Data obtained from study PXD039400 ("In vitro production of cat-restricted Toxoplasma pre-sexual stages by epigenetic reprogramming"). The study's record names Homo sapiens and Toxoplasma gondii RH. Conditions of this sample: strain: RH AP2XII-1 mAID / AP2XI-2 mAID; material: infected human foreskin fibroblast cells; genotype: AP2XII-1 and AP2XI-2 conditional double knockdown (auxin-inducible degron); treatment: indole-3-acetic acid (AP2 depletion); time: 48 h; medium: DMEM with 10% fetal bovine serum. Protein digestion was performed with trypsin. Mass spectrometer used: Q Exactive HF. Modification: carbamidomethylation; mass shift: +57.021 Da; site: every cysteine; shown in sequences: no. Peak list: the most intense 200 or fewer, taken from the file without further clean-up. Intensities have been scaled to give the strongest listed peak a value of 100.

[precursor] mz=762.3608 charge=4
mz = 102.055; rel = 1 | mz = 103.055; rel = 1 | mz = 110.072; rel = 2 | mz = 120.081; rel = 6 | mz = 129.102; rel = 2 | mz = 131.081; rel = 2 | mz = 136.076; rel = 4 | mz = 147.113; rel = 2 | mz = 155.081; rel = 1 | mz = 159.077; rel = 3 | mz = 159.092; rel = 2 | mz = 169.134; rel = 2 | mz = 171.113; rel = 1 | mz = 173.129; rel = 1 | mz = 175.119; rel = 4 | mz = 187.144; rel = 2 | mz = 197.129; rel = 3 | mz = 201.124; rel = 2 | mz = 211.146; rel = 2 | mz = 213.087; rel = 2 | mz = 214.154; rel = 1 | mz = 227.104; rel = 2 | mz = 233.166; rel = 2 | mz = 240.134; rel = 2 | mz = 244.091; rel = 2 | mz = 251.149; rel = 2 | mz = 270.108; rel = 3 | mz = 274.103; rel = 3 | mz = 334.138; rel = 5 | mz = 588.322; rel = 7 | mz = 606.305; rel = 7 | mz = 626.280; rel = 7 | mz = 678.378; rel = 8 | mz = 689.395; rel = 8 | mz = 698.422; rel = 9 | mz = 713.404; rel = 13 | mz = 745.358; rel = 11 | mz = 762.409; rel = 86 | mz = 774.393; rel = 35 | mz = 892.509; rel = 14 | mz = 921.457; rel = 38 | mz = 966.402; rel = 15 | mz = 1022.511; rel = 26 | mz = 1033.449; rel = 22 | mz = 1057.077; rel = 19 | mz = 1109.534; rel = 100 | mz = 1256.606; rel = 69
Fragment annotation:
| m/z | ion |
|---|---|
| 1109.534 | y9 |
| 1256.606 | y10 |
| 921.457 | y7 |
| 774.393 | y6 |
| 1022.511 | y8 |
| 1033.449 | b10 |
| 588.322 | y4 |
| 120.081 | F immonium |
| 334.138 | FAD internal |
| 175.119 | y1 |
| 136.076 | Y immonium |
| 274.103 | b3 |
| 159.077 | b2 |
| 197.129 | PV internal |
| 131.081 | a2 |
| 169.134 | PV-CO internal |
| 110.072 | H immonium |
| 251.149 | HL internal |
| 227.104 | EP internal |
| 102.055 | E immonium |
Shortlist:
- SADSSEAQKEEPVFADVFSTFADHLYR - 0.90
PTMs: none
Chemical formula: C135H196N34O47
Monoisotopic mass: 3045.3992 Da
Intensity explained: 60%
Backbone bonds with an ion: 10 of 26
Protein: Patatin-like phospholipase domain-containing protein (BN1205_106560, B6KR35)
Taxon: Toxoplasma gondii
Order taken from the database: S1-A2, S4-E10, E11-V17, A22-D23, H24-Y26